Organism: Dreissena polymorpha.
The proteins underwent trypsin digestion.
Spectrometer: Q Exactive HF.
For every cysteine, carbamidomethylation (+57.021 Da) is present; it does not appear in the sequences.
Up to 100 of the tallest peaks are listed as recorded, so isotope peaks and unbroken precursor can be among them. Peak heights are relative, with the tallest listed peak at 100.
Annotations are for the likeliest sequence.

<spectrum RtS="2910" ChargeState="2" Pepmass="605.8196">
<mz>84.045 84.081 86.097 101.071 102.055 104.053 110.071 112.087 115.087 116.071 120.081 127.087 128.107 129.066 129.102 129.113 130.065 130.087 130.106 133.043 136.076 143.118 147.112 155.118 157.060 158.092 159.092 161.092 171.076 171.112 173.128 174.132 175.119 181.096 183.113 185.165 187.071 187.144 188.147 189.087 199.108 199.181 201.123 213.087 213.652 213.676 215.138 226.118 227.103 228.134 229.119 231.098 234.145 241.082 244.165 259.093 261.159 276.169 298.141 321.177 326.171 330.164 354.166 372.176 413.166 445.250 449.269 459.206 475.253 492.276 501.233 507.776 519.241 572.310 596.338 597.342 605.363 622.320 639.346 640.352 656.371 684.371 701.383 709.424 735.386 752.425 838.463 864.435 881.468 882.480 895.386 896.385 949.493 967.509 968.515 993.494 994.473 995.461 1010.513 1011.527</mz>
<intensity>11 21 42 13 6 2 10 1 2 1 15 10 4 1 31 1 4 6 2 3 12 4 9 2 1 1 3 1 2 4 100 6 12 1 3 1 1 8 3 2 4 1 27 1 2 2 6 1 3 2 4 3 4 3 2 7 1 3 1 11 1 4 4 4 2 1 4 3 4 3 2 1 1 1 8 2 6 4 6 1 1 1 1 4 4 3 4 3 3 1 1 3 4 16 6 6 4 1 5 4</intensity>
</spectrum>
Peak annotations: 147.112 -> y1+ +K; 234.145 -> y2+ +S; 321.177 -> y3+ +S; 492.276 -> y4+ +K[Carbamyl]; 639.346 -> y5+ +F; 752.425 -> y6+ +I; 881.468 -> y7+ +E; 1010.513 -> y8+ +E; 201.123 -> b2+ +TV; 330.164 -> b3+ +E; 459.206 -> b4+ +E; 129.102 -> y1-H2O+; 130.087 -> y1-NH3+; 475.253 -> y4-NH3+; 622.320 -> y5-NH3+; 864.435 -> y7-NH3+; 993.494 -> y8-NH3+; 183.113 -> b2-H2O+; 173.128 -> a2+; 229.119 -> internal VE; 231.098 -> internal EE-CO; 241.082 -> internal EE-H2O; 259.093 -> internal EE; 261.159 -> internal IF; 354.166 -> internal EEI-H2O; 372.176 -> internal EEI; 519.241 -> internal EEIF; 84.045 -> imm. E-H2O; 84.081 -> imm. K-NH3; 86.097 -> imm. L/I; 102.055 -> imm. E; 120.081 -> imm. F; 174.132 -> a2+ isotope; 640.352 -> y5+ isotope
Likeliest peptide: TVEEIFK[Carbamyl]SSK
Certainty: good, 90%
Lower-ranked matches: -
PTMs: carbamylation on K7
Precursor mass error: +0.4 ppm
Share of listed intensity explained: 62%
Bond coverage: 8 of 9